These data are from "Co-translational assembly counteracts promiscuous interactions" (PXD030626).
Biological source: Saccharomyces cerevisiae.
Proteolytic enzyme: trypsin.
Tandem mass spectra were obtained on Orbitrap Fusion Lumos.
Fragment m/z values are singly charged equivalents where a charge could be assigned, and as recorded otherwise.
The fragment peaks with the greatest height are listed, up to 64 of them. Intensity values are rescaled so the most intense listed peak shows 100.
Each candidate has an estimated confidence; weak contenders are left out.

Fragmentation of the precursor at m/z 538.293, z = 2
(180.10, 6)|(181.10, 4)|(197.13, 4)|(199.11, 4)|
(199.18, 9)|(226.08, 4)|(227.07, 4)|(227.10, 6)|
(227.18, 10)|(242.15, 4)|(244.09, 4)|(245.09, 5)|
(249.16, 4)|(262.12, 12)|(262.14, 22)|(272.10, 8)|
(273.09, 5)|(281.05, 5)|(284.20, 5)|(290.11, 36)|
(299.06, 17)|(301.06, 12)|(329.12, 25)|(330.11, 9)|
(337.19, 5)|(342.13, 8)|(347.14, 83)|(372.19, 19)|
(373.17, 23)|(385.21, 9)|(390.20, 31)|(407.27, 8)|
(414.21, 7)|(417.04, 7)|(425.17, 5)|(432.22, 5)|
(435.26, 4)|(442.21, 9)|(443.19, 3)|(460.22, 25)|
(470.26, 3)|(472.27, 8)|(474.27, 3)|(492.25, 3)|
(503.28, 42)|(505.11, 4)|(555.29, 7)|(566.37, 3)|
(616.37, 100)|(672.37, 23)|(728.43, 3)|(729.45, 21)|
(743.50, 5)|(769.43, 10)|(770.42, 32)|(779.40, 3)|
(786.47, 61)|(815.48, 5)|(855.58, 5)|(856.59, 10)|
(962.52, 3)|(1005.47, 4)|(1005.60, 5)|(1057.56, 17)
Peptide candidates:
1. (+27.99)-NFGILIQDK, probability 0.35
Measured neutral mass: 1074.571 Da
Peak assignments:
(180.10, 6) [?]|(181.10, 4) [?]|(197.13, 4) [?]|(199.11, 4) [?]|
(199.18, 9) [internal-IL-CO]|(226.08, 4) [?]|(227.07, 4) [?]|(227.10, 6) [?]|
(227.18, 10) [internal-IL]|(242.15, 4) [internal-IQ]|(244.09, 4) [internal-QD]|(245.09, 5) [?]|
(249.16, 4) [?]|(262.12, 12) [a(2)]|(262.14, 22) [y(2)]|(272.10, 8) [b(2)-H2O]|
(273.09, 5) [b(2)-NH3]|(281.05, 5) [?]|(284.20, 5) [internal-GIL]|(290.11, 36) [b(2)]|
(299.06, 17) [?]|(301.06, 12) [?]|(329.12, 25) [b(3)-H2O]|(330.11, 9) [b(3)-NH3]|
(337.19, 5) [?]|(342.13, 8) [?]|(347.14, 83) [b(3)]|(372.19, 19) [y(3)-H2O]|
(373.17, 23) [y(3)-NH3]|(385.21, 9) [?]|(390.20, 31) [y(3)]|(407.27, 8) [?]|
(414.21, 7) [?]|(417.04, 7) [?]|(425.17, 5) [?]|(432.22, 5) [a(4)]|
(435.26, 4) [?]|(442.21, 9) [b(4)-H2O]|(443.19, 3) [b(4)-NH3]|(460.22, 25) [b(4)]|
(470.26, 3) [internal-LIQD]|(472.27, 8) [?]|(474.27, 3) [?]|(492.25, 3) [?]|
(503.28, 42) [y(4)]|(505.11, 4) [?]|(555.29, 7) [b(5)-H2O]|(566.37, 3) [?]|
(616.37, 100) [y(5)]|(672.37, 23) [?]|(728.43, 3) [?]|(729.45, 21) [y(6)]|
(743.50, 5) [?]|(769.43, 10) [?]|(770.42, 32) [?]|(779.40, 3) [?]|
(786.47, 61) [y(7)]|(815.48, 5) [?]|(855.58, 5) [?]|(856.59, 10) [?]|
(962.52, 3) [?]|(1005.47, 4) [?]|(1005.60, 5) [?]|(1057.56, 17) [?]